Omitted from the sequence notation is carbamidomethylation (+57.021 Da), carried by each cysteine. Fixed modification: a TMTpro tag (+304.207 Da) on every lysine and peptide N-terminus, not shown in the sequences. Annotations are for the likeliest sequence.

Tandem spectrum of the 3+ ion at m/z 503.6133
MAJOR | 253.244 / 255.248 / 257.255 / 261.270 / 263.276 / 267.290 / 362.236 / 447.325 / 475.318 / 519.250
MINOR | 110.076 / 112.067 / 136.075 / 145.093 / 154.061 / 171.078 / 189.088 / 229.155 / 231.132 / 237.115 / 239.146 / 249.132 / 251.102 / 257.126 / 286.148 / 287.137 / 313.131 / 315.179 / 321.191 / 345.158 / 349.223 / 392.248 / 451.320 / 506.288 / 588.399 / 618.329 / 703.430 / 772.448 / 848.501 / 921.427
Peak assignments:
| m/z | ion |
|---|---|
| 519.250 | y_4 |
| 618.329 | y_5 |
| 921.427 | y_8 |
| 362.236 | b_1 |
| 475.318 | b_2 |
| 588.399 | b_3 |
| 703.430 | b_4 |
| 286.148 | y_2-NH3 |
| 772.448 | b_5-H2O |
| 447.325 | a_2 |
Best match: GIIDSTVSEQR
Certainty: very strong, 99%
Modified residues: only the fixed ones
Calculated monoisotopic mass: 1507.8167 Da
Mass error: +0.9 ppm
Share of listed intensity explained: 18%
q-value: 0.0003
Protein match: Calcium-transporting ATPase (Atp2b1, A0A8C2MK36)
Location: 779-789
Protein's organism: Cricetulus griseus
Order not fixed by the main ion series: S5-T6, S8-R11

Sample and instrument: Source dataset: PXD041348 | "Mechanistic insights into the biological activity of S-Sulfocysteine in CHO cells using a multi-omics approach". Organism(s): Cricetulus griseus. Sample conditions: run type: fraction series; strain: CHO-K1 GS; material: cells; extract: tryptic peptides, high pH reversed-phase fraction; fraction: fraction 2. Proteins were subjected to digestion with trypsin. Mass spectrometer: timsTOF Pro.